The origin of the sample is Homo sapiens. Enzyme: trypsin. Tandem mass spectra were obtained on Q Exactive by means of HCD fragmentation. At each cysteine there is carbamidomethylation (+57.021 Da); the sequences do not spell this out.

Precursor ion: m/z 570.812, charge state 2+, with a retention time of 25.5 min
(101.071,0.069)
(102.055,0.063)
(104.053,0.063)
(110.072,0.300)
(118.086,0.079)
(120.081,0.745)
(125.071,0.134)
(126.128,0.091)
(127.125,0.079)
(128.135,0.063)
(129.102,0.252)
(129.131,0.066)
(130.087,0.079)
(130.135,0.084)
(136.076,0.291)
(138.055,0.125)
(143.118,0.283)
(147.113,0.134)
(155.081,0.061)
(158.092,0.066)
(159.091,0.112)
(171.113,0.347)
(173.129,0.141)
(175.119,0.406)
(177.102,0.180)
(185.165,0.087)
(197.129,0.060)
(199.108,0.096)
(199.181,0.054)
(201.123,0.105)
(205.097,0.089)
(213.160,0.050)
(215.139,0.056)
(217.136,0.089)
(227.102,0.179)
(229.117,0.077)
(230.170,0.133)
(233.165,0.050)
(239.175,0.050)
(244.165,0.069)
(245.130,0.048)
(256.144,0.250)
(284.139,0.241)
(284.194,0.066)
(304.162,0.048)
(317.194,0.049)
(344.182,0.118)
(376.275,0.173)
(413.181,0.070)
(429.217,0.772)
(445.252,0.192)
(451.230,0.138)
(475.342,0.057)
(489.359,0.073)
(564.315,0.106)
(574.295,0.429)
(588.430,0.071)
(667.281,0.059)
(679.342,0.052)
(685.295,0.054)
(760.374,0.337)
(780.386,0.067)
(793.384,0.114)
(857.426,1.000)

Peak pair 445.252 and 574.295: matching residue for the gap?
The step is 129.043; glutamate (E) has residue mass 129.043 and matches it.

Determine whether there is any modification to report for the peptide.
No, there is none to report.

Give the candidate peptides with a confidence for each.
GLIPWEQAAR [99%]

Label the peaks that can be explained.
imm(Q) (101.071), imm(E) (102.055), a2 (143.118), y1-NH3 (158.092), imm(W) (159.091), b2 (171.113), y1 (175.119), internal-PW-CO (256.144), internal-PW (284.139), b3 (284.194), y3 (317.194), internal-PWE (413.181), y7 2+ (429.217), y4 (445.252), y5 (574.295), y6 (760.374), y7 (857.426)